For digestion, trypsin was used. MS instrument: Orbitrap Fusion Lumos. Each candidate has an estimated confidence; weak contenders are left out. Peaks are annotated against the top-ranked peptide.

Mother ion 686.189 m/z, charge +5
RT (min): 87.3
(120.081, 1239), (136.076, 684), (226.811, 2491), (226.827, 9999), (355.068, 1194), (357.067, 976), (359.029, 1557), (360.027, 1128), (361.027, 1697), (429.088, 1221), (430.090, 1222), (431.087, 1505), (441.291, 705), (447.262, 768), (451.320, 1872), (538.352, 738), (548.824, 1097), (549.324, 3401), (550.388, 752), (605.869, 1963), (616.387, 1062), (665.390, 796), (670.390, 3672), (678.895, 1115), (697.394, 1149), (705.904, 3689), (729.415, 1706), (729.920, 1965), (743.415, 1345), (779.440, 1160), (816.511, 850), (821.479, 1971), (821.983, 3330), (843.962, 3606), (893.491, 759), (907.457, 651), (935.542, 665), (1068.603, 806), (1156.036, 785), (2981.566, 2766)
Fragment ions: 120.081 Imm-F | 441.291 b3++ | 451.320 y1 | 549.324 b5++ | 550.388 y2 | 605.869 b6++ | 616.387 y8++ | 670.390 b7++ | 697.394 b8-NH3++ | 705.904 b8++ | 729.415 y10++ | 729.920 y10++ iso1 | 779.440 b9++ | 821.479 y12++ | 821.983 y12++ iso1 | 843.962 b10++ | 893.491 b11++ | 935.542 y14++
Proposed sequence: [+304.2071]-SGK[+304.2071]SELEAFEVALEN[-17.0265]VRPTVEVK[+304.2071]
Assignment confidence: 70%
Alternative assignments: none found
Observed mass: 3425.909 Da